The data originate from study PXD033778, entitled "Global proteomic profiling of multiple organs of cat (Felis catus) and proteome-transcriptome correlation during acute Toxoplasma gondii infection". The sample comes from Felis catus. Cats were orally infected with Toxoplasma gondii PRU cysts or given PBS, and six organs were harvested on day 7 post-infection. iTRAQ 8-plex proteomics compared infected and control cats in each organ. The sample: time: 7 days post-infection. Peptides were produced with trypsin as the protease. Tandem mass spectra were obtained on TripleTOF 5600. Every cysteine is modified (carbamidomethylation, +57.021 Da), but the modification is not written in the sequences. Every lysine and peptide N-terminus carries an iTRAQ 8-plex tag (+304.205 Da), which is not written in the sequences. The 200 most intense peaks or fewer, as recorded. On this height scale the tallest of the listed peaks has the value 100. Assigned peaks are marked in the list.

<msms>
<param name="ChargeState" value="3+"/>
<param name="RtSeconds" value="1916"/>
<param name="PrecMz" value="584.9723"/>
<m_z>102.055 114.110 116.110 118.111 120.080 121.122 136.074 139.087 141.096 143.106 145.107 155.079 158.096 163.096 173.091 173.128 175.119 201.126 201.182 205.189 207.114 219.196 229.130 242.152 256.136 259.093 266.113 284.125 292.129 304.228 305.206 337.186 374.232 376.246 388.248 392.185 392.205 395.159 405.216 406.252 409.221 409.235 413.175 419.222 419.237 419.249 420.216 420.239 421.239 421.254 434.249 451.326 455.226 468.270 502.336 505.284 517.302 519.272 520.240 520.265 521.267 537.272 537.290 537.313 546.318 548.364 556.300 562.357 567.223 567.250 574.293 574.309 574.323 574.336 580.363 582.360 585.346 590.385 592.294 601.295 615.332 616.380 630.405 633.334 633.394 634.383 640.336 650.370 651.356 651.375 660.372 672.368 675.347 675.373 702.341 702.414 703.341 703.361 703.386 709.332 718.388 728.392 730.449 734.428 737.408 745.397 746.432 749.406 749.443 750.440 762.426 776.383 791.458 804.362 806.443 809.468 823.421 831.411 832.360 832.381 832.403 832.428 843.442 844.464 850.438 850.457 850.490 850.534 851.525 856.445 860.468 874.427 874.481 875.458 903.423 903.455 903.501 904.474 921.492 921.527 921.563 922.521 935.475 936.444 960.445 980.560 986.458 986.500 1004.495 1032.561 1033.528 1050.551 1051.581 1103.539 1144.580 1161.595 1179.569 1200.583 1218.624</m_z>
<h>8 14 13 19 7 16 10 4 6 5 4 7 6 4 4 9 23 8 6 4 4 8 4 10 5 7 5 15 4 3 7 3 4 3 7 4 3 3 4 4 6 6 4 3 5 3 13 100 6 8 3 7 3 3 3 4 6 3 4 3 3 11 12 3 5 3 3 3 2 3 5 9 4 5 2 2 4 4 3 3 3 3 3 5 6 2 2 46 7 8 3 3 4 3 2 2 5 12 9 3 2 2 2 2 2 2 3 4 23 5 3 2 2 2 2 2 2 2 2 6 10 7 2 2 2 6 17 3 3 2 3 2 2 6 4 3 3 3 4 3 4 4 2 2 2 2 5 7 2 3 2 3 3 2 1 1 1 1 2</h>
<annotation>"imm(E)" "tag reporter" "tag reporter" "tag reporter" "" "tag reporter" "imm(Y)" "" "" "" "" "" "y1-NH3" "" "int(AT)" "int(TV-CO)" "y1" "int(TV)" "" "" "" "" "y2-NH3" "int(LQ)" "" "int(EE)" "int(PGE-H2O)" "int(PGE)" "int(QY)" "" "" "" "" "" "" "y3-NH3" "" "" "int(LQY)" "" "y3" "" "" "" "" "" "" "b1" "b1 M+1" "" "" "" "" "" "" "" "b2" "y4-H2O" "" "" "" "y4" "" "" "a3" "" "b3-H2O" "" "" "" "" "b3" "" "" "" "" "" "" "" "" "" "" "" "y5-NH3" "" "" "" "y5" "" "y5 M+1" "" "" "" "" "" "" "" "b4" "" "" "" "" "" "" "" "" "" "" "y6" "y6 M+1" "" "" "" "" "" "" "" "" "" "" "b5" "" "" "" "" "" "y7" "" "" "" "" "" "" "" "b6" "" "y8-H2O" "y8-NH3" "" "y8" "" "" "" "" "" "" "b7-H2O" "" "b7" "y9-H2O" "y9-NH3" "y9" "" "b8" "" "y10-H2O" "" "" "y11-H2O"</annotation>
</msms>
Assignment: DPGEEATVLQYAR, 0.99
Modified residues: only the fixed ones
Molecular formula: C69[13C]7H121N20[15N]O26
Share of listed intensity explained: 54%
Backbone bonds with an ion: 11 of 12
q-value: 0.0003
Protein match: arginyltransferase (ATE1, A0ABI7X364)
Protein positions: 703-715
Stretches of unproven order: Y11-A12